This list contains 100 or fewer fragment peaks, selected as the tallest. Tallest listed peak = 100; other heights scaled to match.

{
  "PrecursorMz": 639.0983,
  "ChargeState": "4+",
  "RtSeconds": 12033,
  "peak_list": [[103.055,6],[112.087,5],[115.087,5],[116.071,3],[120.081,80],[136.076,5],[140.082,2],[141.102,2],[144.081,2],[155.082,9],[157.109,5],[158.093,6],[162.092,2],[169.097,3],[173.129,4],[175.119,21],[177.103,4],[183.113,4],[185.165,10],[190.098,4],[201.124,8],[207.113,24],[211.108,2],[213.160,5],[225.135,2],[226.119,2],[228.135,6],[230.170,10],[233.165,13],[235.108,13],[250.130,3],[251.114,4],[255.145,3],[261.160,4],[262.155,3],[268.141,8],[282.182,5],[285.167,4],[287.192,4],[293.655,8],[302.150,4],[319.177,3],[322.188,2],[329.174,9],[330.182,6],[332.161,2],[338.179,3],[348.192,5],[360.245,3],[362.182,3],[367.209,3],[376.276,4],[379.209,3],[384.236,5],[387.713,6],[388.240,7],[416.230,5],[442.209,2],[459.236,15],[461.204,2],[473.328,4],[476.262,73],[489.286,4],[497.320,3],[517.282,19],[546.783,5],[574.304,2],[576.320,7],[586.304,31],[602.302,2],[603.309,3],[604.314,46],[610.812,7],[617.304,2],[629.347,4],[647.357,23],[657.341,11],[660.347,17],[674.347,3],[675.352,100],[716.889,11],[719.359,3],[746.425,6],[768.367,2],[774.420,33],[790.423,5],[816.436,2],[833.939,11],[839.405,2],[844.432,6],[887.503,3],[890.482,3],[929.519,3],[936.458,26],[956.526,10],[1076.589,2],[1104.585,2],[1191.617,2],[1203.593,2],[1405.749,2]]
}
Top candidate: [TMT6plex]-GTESAVLSFIVQRPAYEPGFR
Certainty: almost certain, 99%
Elemental formula: C114[13C]4H182N29[15N]O33 | Calculated monoisotopic mass: 2552.3590 Da | Explained intensity: 84% | Backbone bonds with an ion: 19 of 20 | Organism: Emiliania huxleyi | Residues whose order the peaks leave open: Y16-E17
Fragment assignments: immonium R-NH3 at 112.09, immonium F at 120.08, immonium Y at 136.08, internal-PA-CO at 141.10, internal-PG at 155.08, y1-H2O at 157.11, y1-NH3 at 158.09, internal-PA at 169.10, internal-LS-CO at 173.13, y1 at 175.12, internal-LS-H2O at 183.11, internal-VL-CO at 185.17, internal-LS at 201.12, internal-SF-CO at 207.11, internal-VL at 213.16, internal-VQ at 228.14, tag ion at 230.17, internal-FI-CO at 233.17, internal-SF at 235.11, internal-FI at 261.16, internal-QR at 285.17, b1 at 287.19, internal-PGF at 302.15, y2 at 322.19, internal-LSF-H2O at 330.18, internal-PAY at 332.16, internal-LSF at 348.19, a2 at 360.25, y3-NH3 at 362.18, y3 at 379.21, internal-VQR at 384.24, b2 at 388.24, y4-NH3 at 459.24, internal-PAYE at 461.20, y4 at 476.26, a3 at 489.29, internal-IVQR at 497.32, b3 at 517.28, y9++ at 546.78, a4 at 576.32, b4-H2O at 586.30, y10-NH3++ at 602.30, b4 at 604.31, y10++ at 610.81, a5 at 647.36, b5-H2O at 657.34, y11++ at 660.35, b5 at 675.35, y12++ at 716.89, a6 at 746.43, y6 at 768.37, b6 at 774.42, y13++ at 790.42, y14++ at 833.94, y7 at 839.41, b7 at 887.50, y15++ at 890.48, y8 at 936.46, b8-H2O at 956.53, y10-NH3 at 1203.59

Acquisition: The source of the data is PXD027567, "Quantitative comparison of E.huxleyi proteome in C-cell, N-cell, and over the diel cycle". The biological source of the sample is Emiliania huxleyi. Digested with trypsin. Data were collected with HCD fragmentation on Q Exactive HF.